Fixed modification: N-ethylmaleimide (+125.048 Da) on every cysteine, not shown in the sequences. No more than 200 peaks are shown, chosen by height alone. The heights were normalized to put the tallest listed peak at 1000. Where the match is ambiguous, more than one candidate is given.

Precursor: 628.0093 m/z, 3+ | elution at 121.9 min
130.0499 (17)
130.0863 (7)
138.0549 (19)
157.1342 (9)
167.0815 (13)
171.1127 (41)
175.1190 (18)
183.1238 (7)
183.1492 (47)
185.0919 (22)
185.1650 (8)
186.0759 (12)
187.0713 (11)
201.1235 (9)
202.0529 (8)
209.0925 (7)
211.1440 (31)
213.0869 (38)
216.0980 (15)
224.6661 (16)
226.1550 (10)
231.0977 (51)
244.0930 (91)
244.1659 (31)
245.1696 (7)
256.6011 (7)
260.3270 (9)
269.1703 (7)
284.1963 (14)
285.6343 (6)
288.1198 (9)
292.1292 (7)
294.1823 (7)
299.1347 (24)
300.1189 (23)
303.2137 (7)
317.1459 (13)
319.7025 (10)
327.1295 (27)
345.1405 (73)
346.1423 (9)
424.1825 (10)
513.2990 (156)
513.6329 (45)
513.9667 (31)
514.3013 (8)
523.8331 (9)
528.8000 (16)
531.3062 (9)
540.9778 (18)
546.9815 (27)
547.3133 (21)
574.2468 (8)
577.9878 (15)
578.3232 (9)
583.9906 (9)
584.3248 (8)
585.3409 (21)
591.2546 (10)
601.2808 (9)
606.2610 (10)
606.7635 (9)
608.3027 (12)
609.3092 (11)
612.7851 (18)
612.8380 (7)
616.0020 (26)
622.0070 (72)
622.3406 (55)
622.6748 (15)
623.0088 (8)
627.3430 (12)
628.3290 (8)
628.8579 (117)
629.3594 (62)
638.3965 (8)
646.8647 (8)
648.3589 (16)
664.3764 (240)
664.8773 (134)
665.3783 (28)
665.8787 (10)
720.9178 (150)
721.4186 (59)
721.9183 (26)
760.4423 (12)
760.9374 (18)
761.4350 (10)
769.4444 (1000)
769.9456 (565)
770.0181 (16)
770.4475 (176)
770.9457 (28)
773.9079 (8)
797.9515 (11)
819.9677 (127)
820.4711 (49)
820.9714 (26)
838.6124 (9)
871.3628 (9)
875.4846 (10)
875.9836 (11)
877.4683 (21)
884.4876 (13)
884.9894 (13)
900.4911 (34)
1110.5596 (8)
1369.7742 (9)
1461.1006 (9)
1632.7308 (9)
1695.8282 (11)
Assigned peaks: 175.1190 y1, 183.1492 int PL-CO, 187.0713 int GE, 201.1235 int SI, 211.1440 int PL, 213.0869 int ET-H2O, 216.0980 a3, 231.0977 int ET, 244.0930 b3, 288.1198 int GET, 317.1459 a4, 327.1295 b4-H2O, 345.1405 b4, 346.1423 b4 13C, 424.1825 b5-H2O, 528.8000 y9++, 546.9815 y15+++, 547.3133 y15+++ 13C, 585.3409 y10++, 608.3027 b7-H2O, 622.0070 parent-H2O+++, 622.3406 parent-H2O+++ 13C, 622.6748 parent-H2O+++ 13C2, 623.0088 parent-H2O+++ 13C3, 638.3965 int PLASIR, 664.3764 y12++, 664.8773 y12++ 13C, 665.3783 y12++ 13C2, 665.8787 y12++ 13C3, 720.9178 y13++, 721.4186 y13++ 13C, 721.9183 y13++ 13C2, 760.4423 y14-H2O++, 760.9374 y14-NH3++, 761.4350 y14-NH3++ 13C, 769.4444 y14++, 769.9456 y14++ 13C, 770.4475 y14++ 13C2, 770.9457 y14++ 13C3, 819.9677 y15++, 820.4711 y15++ 13C, 820.9714 y15++ 13C2, 875.4846 y16-H2O++, 875.9836 y16-H2O++ 13C, 884.4876 y16++, 884.9894 y16++ 13C, 900.4911 y8
Peptide: GGETPLASIRPISVQNSR 99%
Formula: C79H136N26O27 | Error: -0.4 ppm | Bonds covered: 9 of 17 | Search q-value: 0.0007 | Protein: Nucleoprotein TPR (Mgtor, A1Z8P9) | Protein's organism: Drosophila melanogaster

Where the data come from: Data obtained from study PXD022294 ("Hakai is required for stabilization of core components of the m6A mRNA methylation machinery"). The sample under study is from Drosophila melanogaster. Conditions of this sample: strain: S2R+; material: cells; genotype: control knockdown (lacZ dsRNA). enzyme=trypsin. Recorded with HCD fragmentation (instrument: Q Exactive Plus).